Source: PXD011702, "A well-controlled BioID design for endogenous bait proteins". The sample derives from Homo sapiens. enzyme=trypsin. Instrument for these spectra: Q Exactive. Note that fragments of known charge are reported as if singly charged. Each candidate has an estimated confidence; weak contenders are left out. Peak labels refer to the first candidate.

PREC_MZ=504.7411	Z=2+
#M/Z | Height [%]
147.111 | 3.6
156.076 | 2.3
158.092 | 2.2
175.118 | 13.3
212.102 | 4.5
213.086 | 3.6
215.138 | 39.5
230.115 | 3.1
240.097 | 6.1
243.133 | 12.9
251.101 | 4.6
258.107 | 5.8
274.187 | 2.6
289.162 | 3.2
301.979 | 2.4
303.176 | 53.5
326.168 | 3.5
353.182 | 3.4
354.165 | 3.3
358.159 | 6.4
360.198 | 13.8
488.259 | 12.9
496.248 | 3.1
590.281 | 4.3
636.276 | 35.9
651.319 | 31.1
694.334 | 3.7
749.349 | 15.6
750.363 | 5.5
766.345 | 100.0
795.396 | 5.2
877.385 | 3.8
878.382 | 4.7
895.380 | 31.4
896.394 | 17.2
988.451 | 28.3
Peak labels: 766.345 -> y6, 215.138 -> a2, 895.380 -> y7, 651.319 -> y5, 360.198 -> y3, 175.118 -> y1, 488.259 -> y4, 243.133 -> b2, 358.159 -> b3, 877.385 -> y7-H2O, 289.162 -> y2, 158.092 -> y1-NH3
Sequence: LEDYQANR (very strong)
Mods: none | Molecular formula: C42H65N13O16 | Precursor error: +0.4 ppm | Matched intensity: 55% | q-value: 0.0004 | Organism: Homo sapiens | Measured neutral mass: 1007.468 Da | Stretches of unproven order: none